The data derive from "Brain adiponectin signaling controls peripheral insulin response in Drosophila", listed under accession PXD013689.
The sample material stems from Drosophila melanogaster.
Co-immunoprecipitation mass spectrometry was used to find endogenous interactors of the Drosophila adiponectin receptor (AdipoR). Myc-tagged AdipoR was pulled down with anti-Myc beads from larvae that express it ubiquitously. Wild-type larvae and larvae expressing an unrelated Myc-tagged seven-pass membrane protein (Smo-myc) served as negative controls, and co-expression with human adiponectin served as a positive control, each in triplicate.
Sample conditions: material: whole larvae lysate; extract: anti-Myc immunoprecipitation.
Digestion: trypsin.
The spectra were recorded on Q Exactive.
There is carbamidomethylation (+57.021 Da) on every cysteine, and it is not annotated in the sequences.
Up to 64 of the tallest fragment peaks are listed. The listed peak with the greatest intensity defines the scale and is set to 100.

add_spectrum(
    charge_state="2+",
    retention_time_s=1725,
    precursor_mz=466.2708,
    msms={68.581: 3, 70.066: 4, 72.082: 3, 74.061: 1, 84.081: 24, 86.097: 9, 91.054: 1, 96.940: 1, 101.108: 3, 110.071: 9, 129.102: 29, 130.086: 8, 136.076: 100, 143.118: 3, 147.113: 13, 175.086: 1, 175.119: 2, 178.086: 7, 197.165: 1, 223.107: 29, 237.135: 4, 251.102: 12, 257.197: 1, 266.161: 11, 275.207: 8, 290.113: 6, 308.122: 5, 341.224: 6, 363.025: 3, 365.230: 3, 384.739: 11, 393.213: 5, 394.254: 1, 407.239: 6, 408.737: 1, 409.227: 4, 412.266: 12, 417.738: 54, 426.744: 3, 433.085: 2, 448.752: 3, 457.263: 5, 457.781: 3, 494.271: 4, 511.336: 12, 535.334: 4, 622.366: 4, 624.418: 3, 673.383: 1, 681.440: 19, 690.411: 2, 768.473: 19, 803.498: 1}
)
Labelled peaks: 147.11: y1 +K; 275.21: y2 +K; 412.27: y3 +H; 511.34: y4 +V; 624.42: y5 +I; 681.44: y6 +G; 341.22: y6^2+; 768.47: y7 +S; 384.74: y7^2+; 251.10: b2 +YS; 308.12: b3 +G; 129.10: y1-H2O; 130.09: y1-NH3; 257.20: y2-H2O; 394.25: y3-H2O; 290.11: b3-H2O; 223.11: a2; 457.26: prec-H2O^2+; 237.14: internal VH; 266.16: internal HK; 365.23: internal VHK; 407.24: internal GIVH; 72.08: imm V; 84.08: imm K-NH3; 86.10: imm L/I; 101.11: imm K; 110.07: imm H; 136.08: imm Y
Possible peptides:
#1 YSGIVHKK 0.99
Modified residues: none; Formula: C43H70N12O11